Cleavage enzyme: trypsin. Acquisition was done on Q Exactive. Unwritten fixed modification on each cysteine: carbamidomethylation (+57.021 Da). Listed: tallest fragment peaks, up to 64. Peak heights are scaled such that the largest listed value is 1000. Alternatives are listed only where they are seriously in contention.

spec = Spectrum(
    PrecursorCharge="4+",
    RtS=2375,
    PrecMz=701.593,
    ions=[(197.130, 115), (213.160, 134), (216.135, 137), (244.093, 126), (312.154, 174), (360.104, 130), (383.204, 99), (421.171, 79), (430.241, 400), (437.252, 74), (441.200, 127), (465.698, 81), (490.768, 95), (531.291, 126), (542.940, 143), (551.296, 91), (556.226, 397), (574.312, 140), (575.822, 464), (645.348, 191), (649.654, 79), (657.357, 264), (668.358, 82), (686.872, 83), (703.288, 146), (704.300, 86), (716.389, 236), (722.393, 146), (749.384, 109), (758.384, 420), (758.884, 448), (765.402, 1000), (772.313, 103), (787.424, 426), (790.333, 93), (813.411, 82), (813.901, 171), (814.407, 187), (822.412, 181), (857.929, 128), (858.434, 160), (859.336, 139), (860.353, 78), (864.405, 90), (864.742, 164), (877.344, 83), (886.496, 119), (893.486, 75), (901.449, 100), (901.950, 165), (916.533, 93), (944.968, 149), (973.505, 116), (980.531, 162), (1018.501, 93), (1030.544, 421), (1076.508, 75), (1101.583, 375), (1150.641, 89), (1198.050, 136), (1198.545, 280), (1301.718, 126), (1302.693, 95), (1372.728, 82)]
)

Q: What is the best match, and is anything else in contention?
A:
  LVPVDEDFSSAQDSYGLSKPHTPGTR	0.99

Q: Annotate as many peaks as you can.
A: {"internal VP": 197.130, "b2": 213.160, "internal SK": 216.135, "internal QD": 244.093, "internal PVD": 312.154, "internal DED": 360.104, "y7^2+": 383.204, "y4": 430.241, "internal PVDE": 441.200, "y9^2+": 490.768, "y5": 531.291, "internal PVDED": 556.226, "y11^2+": 575.822, "y12^2+": 657.357, "y6": 668.358, "y14-18^2+": 749.384, "y14^2+": 758.384, "y14^2+ iso1": 758.884, "y7": 765.402, "y15-18^2+": 813.411, "y15-17^2+": 813.901, "y15-17^2+ iso1": 814.407, "y15^2+": 822.412, "y16^2+": 857.929, "y16^2+ iso1": 858.434, "y24^3+": 864.405, "y24^3+ iso1": 864.742, "y8": 893.486, "y17^2+": 901.449, "y17^2+ iso1": 901.950, "y18^2+": 944.968, "y9": 980.531, "y19^2+": 1018.501, "y11": 1150.641, "y22^2+": 1198.050, "y22^2+ iso1": 1198.545}

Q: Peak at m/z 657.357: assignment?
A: That peak, m/z 657.357, is y12^2+: the last 12 residues (YGLSKPHTPGTR), charge 2+.

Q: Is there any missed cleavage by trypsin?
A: None present.

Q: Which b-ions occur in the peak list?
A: b2.

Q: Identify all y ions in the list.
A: y4, y5, y6, y7, y8, y9, y11, y12, y14, y15, y16, y17, y18, y19, y22 and y24.